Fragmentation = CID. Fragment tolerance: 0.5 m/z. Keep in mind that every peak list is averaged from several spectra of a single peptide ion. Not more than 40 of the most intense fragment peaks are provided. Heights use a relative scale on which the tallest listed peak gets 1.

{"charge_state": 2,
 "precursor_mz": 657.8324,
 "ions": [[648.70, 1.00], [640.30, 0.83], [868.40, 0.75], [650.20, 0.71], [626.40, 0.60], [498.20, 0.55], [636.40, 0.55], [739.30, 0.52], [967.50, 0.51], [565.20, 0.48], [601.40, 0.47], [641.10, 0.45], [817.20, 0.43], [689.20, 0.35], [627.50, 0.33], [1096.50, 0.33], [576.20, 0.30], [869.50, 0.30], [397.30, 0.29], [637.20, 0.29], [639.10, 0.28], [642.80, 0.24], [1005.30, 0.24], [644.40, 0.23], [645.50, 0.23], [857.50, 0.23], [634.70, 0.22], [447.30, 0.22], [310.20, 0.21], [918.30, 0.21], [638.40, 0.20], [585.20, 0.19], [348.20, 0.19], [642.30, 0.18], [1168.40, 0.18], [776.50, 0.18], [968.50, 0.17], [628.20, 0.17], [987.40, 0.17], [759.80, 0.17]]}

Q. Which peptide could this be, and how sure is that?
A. AFEVELQTSYK (99%)

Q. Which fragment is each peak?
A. 648.70 -> prec-H2O++, 868.40 -> y7+, 626.40 -> y5+, 498.20 -> y4+, 739.30 -> y6+, 967.50 -> y8+, 689.20 -> b6+, 1096.50 -> y9+, 576.20 -> b5+, 869.50 -> y7+ isotope, 397.30 -> y3+, 1005.30 -> b9+, 447.30 -> b4+, 310.20 -> y2+, 918.30 -> b8+, 348.20 -> b3+, 1168.40 -> b10+, 968.50 -> y8+ isotope, 987.40 -> b9-H2O+